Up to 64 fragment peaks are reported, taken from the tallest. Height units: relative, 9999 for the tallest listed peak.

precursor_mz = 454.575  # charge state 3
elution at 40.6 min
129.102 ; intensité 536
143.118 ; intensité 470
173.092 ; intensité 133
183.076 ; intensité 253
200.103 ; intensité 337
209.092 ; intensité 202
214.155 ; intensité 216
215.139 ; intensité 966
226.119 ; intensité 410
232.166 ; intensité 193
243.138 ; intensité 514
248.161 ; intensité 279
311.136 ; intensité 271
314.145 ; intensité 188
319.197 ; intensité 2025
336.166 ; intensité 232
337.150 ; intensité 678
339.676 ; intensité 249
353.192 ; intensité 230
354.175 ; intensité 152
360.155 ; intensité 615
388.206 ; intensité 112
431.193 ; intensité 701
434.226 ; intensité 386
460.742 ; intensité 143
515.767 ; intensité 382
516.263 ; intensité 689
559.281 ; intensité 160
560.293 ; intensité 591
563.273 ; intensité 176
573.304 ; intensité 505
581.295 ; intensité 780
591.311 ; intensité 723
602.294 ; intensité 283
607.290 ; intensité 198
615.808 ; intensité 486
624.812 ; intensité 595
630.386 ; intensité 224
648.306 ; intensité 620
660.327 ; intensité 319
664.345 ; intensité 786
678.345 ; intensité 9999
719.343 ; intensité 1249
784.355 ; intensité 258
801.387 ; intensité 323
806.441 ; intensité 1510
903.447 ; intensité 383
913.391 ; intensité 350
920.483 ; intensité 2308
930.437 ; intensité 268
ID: IEAQNKPFDAKT
Match confidence: 99%
Alternatives: nothing close
Calculated mass: 1360.6987 Da
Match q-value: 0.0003
Protein match: Myosin-8 (Myh8, P13542)
Location: 27-38
Termini: one end was not made by the enzyme
Order not fixed by the main ion series: A3-Q4, K11-T12
Assignments: internal-AQ = 200.103, a2 = 215.139, y2 = 248.161, internal-AQN = 314.145, y3 = 319.197, y6 2+ = 339.676, internal-PFD = 360.155, internal-PFDA = 431.193, y4 = 434.226, y8 2+ = 460.742, y9-H2O 2+ = 515.767, y9-NH3 2+ = 516.263, y10 2+ = 560.293, y5 = 581.295, y11-H2O 2+ = 615.808, y11 2+ = 624.812, y6-H2O = 660.327, y6 = 678.345, y7 = 806.441, y8 = 920.483

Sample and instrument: Species: Mus musculus. Conditions of this sample: strain: CBB6F1; material: mandible (dentary); genotype: wild type; treatment: post-mortem at 21 °C; time: 24 h post-mortem. Digest: trypsin. Spectra from Q Exactive.